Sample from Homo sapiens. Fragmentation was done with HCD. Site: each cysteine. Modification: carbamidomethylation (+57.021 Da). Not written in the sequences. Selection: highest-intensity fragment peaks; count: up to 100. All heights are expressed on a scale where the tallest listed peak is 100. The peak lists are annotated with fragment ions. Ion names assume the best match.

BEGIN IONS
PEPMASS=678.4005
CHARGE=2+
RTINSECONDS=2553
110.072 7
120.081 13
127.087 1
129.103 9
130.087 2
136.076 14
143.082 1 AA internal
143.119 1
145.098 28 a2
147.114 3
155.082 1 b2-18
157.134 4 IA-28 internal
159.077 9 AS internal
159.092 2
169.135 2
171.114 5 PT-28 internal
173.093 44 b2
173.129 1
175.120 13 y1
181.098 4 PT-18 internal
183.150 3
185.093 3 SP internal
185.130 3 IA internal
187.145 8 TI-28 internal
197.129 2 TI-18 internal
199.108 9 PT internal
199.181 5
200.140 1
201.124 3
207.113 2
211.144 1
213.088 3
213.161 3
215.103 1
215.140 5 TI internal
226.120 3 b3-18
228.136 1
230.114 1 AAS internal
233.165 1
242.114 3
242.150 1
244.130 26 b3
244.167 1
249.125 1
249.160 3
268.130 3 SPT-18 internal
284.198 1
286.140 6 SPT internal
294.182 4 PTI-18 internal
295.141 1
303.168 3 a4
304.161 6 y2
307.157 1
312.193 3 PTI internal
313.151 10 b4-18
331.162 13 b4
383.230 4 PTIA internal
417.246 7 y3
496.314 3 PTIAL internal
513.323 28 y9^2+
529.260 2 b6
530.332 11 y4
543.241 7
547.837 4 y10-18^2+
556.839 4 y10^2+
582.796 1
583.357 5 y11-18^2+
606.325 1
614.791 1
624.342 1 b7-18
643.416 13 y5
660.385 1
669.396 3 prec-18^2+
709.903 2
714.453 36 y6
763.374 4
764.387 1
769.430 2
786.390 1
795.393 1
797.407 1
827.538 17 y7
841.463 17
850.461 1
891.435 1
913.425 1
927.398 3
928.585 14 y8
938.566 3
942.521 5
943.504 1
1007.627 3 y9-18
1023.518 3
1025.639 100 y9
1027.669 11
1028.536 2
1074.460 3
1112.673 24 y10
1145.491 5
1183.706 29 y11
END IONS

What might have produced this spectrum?
1. TAASPTIALLLER | secure

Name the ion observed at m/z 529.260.
mz=529.260; ion=b6; description=the first 6 residues (TAASPT), charge 1+

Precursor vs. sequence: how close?
From the calculated m/z, 678.3983, an error of +3.3 ppm follows.

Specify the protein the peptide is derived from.
Protein scribble homolog (SCRIB, Q14160), residues 936 to 948.

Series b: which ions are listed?
b2, b3, b4 and b6.